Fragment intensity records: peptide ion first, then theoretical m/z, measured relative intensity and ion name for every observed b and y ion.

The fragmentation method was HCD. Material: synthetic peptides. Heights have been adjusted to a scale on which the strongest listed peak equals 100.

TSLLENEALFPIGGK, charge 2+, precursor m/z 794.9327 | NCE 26
(147.1128 2.0) <y1>
(189.0870 7.0) <b2>
(204.1343 4.0) <y2>
(261.1557 27.0) <y3>
(302.1711 27.0) <b3>
(374.2398 3.0) <y4>
(415.2551 13.0) <b4>
(471.2926 100.0) <y5>
(544.2977 8.0) <b5>
(587.8088 2.0) <y11++>
(618.3610 48.0) <y6>
(644.3508 4.0) <y12++>
(658.3406 3.0) <b6>
(700.8928 7.0) <y13++>
(731.4450 20.0) <y7>
(787.3832 7.0) <b7>
(802.4822 34.0) <y8>
(858.4203 6.0) <b8>
(931.5247 16.0) <y9>
(971.5044 10.0) <b9>
(1045.5676 41.0) <y10>
(1118.5729 9.0) <b10>
(1174.6102 44.0) <y11>
(1287.6943 18.0) <y12>
(1328.7096 2.0) <b12>
(1400.7784 2.0) <y13>

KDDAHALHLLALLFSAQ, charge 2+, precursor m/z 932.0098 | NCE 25
(147.0764 26.0) <y1>
(218.1135 15.0) <y2>
(244.1292 4.0) <b2>
(305.1456 17.0) <y3>
(359.1561 10.0) <b3>
(430.1932 3.0) <b4>
(452.2140 37.0) <y4>
(501.2618 1.0) <b9++>
(557.8038 3.0) <b10++>
(565.2980 27.0) <y5>
(567.2521 8.0) <b5>
(593.3224 15.0) <b11++>
(638.2892 9.0) <b6>
(649.8644 41.0) <b12++>
(678.3821 10.0) <y6>
(706.4064 70.0) <b13++>
(749.4192 12.0) <y7>
(751.3734 17.0) <b7>
(752.9354 1.0) <y14++>
(779.9407 100.0) <b14++>
(810.4489 4.0) <y15++>
(823.4567 74.0) <b15++>
(858.9752 98.0) <b16++>
(862.5033 7.0) <y8>
(867.9623 8.0) <y16++>
(888.4323 11.0) <b8>
(975.5873 4.0) <y9>
(1001.5163 12.0) <b9>
(1112.6462 9.0) <y10>
(1114.6003 17.0) <b10>
(1185.6375 12.0) <b11>
(1225.7303 3.0) <y11>
(1296.7675 2.0) <y12>
(1298.7216 19.0) <b12>
(1411.8057 12.0) <b13>
(1558.8740 1.0) <b14>

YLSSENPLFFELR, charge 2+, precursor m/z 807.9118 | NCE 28
(175.1190 8.0) <y1>
(277.1547 45.0) <b2>
(288.2030 15.0) <y2>
(364.1867 13.0) <b3>
(417.2456 11.0) <y3>
(451.2187 2.0) <b4>
(461.2633 6.0) <y7++>
(518.2847 3.0) <y8++>
(564.3140 51.0) <y4>
(580.2613 5.0) <b5>
(669.8381 3.0) <y11++>
(694.3043 7.0) <b6>
(711.3824 26.0) <y5>
(791.3570 3.0) <b7>
(824.4665 10.0) <y6>
(921.5193 100.0) <y7>
(1035.5621 43.0) <y8>
(1164.6047 17.0) <y9>
(1251.6368 28.0) <y10>
(1338.6688 81.0) <y11>

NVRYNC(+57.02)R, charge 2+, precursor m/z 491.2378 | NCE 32
(175.1190 40.0) <y1>
(214.1186 20.0) <b2>
(370.2197 20.0) <b3>
(434.2163 20.0) <y6++>
(612.2559 100.0) <y4>
(807.3566 20.0) <b6>

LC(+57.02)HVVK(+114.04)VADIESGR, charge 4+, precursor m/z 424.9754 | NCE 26
(160.0899 3.0) <y3++>
(175.1190 7.0) <y1>
(224.6112 1.0) <y4++>
(232.1404 13.0) <y2>
(274.1220 4.0) <b2>
(281.1532 3.0) <y5++>
(305.1625 1.0) <b5++>
(319.1725 100.0) <y3>
(341.1919 1.0) <b8+++>
(379.5342 6.0) <b9+++>
(411.1809 9.0) <b3>
(426.2314 7.0) <b6++>
(448.2150 77.0) <y4>
(475.7657 8.0) <b7++>
(510.2493 14.0) <b4>
(511.2842 9.0) <b8++>
(528.6035 1.0) <y13+++>
(544.7884 4.0) <y9++>
(561.2991 9.0) <y5>
(568.7977 40.0) <b9++>
(594.3226 1.0) <y10++>
(609.3177 15.0) <b5>
(625.3397 7.0) <b10++>
(676.3260 5.0) <y6>
(747.3632 4.0) <y7>
(851.4556 6.0) <b6>
(950.5240 2.0) <b7>
(1021.5612 1.0) <b8>
(1136.5881 2.0) <b9>

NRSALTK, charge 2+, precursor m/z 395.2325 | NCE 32
(147.1128 59.0) <y1>
(248.1605 34.0) <y2>
(271.1513 7.0) <b2>
(322.1797 9.0) <b6++>
(358.1833 6.0) <b3>
(361.2445 3.0) <y3>
(429.2205 54.0) <b4>
(519.3137 5.0) <y5>
(542.3045 100.0) <b5>
(643.3522 38.0) <b6>

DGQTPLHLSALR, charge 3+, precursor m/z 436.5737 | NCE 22
(173.0557 12.0) <b2>
(175.1190 2.0) <y1>
(301.1143 10.0) <b3>
(348.7112 11.0) <y6++>
(359.2401 2.0) <y3>
(402.1619 6.0) <b4>
(446.2722 7.0) <y4>
(453.7796 71.0) <y8++>
(504.3035 100.0) <y9++>
(568.3328 12.0) <y10++>
(596.8435 5.0) <y11++>
(696.4152 4.0) <y6>
(906.5519 1.0) <y8>

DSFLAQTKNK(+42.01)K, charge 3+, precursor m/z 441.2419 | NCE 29
(147.1128 11.0) <y1>
(203.0663 18.0) <b2>
(317.2183 7.0) <y2>
(330.7056 4.0) <y5++>
(350.1347 2.0) <b3>
(394.7349 13.0) <y6++>
(430.2534 94.0) <y7++>
(431.2613 16.0) <y3>
(486.7955 100.0) <y8++>
(559.3562 11.0) <y4>
(560.3297 52.0) <y9++>
(603.8457 7.0) <y10++>
(660.4039 37.0) <y5>
(788.4625 15.0) <y6>
(859.4996 32.0) <y7>
(972.5837 1.0) <y8>

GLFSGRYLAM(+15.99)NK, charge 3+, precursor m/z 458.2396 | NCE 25
(147.1128 1.0) <y1>
(171.1128 9.0) <b2>
(261.1557 2.0) <y2>
(318.1812 1.0) <b3>
(479.2282 2.0) <y4>
(484.7527 8.0) <y8++>
(528.2687 35.0) <y9++>
(601.8030 100.0) <y10++>

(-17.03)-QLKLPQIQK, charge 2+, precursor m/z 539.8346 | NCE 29
(147.1128 10.0) <y1>
(275.1714 8.0) <y2>
(346.2105 2.0) <b6++>
(353.2183 10.0) <b3>
(388.2554 6.0) <y3>
(402.7525 1.0) <b7++>
(427.7766 7.0) <y7++>
(466.3024 61.0) <b4>
(516.3140 3.0) <y4>
(563.3552 2.0) <b5>
(613.3668 100.0) <y5>
(691.4138 10.0) <b6>
(726.4509 16.0) <y6>
(804.4978 8.0) <b7>
(854.5458 1.0) <y7>
(932.5564 5.0) <b8>